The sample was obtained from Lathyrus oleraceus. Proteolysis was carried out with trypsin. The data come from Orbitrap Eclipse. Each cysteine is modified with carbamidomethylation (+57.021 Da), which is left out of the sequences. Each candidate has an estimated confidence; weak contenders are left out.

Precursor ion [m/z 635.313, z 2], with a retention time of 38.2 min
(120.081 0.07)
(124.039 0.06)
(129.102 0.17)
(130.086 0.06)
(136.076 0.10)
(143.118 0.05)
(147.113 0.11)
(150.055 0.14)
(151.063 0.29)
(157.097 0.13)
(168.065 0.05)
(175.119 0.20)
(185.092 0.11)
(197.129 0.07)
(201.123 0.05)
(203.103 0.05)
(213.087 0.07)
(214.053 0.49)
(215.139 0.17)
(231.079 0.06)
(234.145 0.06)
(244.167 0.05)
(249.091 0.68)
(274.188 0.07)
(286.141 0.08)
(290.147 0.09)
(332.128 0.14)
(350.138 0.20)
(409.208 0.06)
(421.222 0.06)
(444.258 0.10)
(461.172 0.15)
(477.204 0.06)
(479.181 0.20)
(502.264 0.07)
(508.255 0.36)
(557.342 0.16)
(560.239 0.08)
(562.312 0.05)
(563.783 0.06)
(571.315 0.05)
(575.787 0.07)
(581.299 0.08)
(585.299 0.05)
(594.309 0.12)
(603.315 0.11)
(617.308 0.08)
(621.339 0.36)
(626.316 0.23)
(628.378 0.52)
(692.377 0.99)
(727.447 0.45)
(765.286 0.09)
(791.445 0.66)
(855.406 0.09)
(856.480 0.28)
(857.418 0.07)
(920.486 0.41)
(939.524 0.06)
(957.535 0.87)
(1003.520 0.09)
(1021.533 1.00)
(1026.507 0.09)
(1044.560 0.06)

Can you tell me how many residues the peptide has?
It contains 11 residues.

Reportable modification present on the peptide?
Yes, record oxidation on M2 and oxidation on M9.

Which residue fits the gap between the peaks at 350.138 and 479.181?
Peak-to-peak difference 129.043; matches glutamate (E), residue mass 129.043.

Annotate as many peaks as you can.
[(175.119, "y(1)+"), (185.092, "b(2)-CH4SO+"), (201.123, "internal LS"), (231.079, "b(2)-H2O+"), (249.091, "b(2)+"), (274.188, "y(2)+"), (286.141, "b(3)-CH4SO+"), (332.128, "b(3)-H2O+"), (350.138, "b(3)+"), (421.222, "y(3)+"), (444.258, "y(4)-CH4SO+"), (461.172, "b(4)-H2O+"), (477.204, "internal M[+15.9949]TEV"), (479.181, "b(4)+"), (502.264, "y(9)-H2O++"), (508.255, "y(4)+"), (557.342, "y(5)-CH4SO+"), (560.239, "b(5)-H2O+"), (575.787, "y(10)-H2O++"), (603.315, "prec-CH4SO++"), (621.339, "y(5)+"), (628.378, "y(6)-CH4SO+"), (692.377, "y(6)+"), (727.447, "y(7)-CH4SO+"), (791.445, "y(7)+"), (920.486, "y(8)+"), (957.535, "y(9)-CH4SO+"), (1003.520, "y(9)-H2O+"), (1021.533, "y(9)+")]

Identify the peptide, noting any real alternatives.
TM[+15.9949]TEVALSM[+15.9949]VR - 99%